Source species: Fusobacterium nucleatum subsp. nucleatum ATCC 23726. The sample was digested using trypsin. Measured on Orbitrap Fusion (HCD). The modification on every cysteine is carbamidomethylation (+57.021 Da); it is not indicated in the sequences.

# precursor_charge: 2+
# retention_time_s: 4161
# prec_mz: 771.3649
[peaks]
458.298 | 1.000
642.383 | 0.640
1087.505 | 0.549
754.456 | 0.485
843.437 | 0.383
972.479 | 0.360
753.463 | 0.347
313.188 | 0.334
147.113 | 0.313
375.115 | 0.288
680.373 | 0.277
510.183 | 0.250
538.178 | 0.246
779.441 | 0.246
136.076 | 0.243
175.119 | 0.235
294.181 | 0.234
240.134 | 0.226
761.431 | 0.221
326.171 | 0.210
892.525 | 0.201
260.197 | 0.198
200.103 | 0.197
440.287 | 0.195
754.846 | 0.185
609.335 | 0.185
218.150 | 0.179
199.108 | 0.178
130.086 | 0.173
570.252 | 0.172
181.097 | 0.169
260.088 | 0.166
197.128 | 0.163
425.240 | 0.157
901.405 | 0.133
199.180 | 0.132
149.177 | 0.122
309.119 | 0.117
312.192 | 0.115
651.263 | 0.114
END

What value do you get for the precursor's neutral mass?
1540.715 Da, found by subtracting 1.00728 from the m/z and multiplying the difference by 2.

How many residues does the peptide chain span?
It has 13 residues.

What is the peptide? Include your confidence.
[Gln->pyro-Glu]-QSQKDEYASYLAR (99%)

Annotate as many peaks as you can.
immonium Y at 136.076; y1 at 175.119; b3-H2O at 309.119; b5 at 570.252; y5 at 609.335; y6 at 680.373; y7 at 843.437; y8 at 972.479; y9 at 1087.505

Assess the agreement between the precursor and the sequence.
-0.3 ppm, based on a calculated m/z of 771.3652.

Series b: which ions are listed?
b5.

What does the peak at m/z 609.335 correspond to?
The m/z 609.335 peak is y5, meaning the last 5 residues (SYLAR), charge 1+.